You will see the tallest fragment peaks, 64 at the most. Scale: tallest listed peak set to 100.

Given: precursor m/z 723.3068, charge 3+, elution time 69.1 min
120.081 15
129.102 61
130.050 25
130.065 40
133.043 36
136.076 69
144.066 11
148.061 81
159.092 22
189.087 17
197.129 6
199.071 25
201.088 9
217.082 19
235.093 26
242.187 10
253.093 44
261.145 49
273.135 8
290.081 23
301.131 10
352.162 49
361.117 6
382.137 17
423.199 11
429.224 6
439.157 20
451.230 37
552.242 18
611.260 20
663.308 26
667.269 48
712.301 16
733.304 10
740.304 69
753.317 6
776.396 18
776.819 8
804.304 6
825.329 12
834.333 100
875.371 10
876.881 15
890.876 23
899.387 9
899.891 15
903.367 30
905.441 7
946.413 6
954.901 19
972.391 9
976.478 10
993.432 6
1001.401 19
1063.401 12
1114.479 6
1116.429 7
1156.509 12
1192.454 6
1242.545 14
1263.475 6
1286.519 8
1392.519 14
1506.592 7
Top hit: DHVVC(+57.02)EYC(+57.02)EAEIKNWSE
Estimated confidence: confident
PTMs: carbamidomethylation on C5 and carbamidomethylation on C8
Elemental formula: C92H134N24O33S2
Calculated monoisotopic mass: 2166.8987 Da
Explained intensity: 51%
Bond coverage: 13 of 16
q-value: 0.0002
Observed mass: 2166.899 Da
Stretches of unproven order: D1-H2, K13-W15
Ions assigned:
148.061 y(1)
235.093 y(2)
663.308 y(5)
776.396 y(6)
905.441 y(7)
976.478 y(8)
253.093 b(2)
352.162 b(3)
451.230 b(4)
611.260 b(5)
740.304 b(6)
903.367 b(7)
1063.401 b(8)
1192.454 b(9)
1263.475 b(10)
1392.519 b(11)
130.050 y(1)-H2O
217.082 y(2)-H2O
875.371 a(7)
201.088 int EA
242.187 int IK
273.135 int NW-CO
290.081 int C(+57.02)E
301.131 int NW
361.117 int C(+57.02)EA
429.224 int KNW
133.043 Imm-C(cam)
136.076 Imm-Y
159.092 Imm-W

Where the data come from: Enzyme used for proteolysis: Asp-N. The fragmentation method was HCD, and the measurements were made on Orbitrap Exploris 480.